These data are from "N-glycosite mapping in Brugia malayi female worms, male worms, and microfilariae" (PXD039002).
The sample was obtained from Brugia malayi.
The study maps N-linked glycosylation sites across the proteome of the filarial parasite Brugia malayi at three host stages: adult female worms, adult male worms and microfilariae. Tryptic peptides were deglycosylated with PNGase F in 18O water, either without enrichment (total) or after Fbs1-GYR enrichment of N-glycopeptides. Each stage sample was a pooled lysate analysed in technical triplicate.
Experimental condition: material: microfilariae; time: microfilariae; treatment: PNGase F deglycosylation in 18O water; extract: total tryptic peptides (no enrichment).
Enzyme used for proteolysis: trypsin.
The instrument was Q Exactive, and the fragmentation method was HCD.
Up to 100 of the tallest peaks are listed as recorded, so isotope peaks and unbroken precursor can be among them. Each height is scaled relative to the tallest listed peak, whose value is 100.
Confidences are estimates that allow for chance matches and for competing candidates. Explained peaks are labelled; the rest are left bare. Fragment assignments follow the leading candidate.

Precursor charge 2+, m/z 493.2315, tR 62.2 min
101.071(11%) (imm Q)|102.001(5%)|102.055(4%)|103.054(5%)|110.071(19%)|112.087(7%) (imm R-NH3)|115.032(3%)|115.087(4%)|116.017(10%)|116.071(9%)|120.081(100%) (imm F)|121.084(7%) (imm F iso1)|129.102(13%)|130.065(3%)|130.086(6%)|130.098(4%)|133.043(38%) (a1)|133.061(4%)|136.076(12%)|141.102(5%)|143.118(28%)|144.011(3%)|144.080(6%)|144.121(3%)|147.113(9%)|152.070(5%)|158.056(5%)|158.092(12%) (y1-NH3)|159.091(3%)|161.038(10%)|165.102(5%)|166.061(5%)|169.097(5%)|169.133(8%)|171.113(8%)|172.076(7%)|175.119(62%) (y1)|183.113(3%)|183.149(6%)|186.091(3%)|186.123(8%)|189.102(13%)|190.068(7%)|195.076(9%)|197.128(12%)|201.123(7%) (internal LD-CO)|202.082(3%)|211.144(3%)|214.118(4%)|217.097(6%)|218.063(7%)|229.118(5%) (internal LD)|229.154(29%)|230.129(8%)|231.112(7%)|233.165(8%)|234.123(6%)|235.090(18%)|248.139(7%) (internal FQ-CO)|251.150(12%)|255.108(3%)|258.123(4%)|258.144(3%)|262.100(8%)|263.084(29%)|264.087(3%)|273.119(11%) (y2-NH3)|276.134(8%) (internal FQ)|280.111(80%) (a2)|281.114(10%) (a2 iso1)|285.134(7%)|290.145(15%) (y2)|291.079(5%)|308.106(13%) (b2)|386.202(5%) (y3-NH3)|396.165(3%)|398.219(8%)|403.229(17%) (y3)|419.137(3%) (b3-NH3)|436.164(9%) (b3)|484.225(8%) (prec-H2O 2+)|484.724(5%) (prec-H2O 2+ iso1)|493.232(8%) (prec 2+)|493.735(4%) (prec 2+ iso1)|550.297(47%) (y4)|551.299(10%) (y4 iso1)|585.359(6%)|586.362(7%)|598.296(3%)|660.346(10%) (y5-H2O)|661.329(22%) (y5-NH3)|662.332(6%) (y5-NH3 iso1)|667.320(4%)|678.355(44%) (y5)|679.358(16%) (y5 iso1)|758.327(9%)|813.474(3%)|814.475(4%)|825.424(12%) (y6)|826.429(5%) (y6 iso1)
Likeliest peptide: C[Carbamidomethyl]FQFLDR 0.99
Molecular formula: C44H64N12O12S
Theoretical neutral mass: 984.4487 Da
Share of listed intensity explained: 56%
Bond coverage: 6 of 6
Order not fixed by the main ion series: none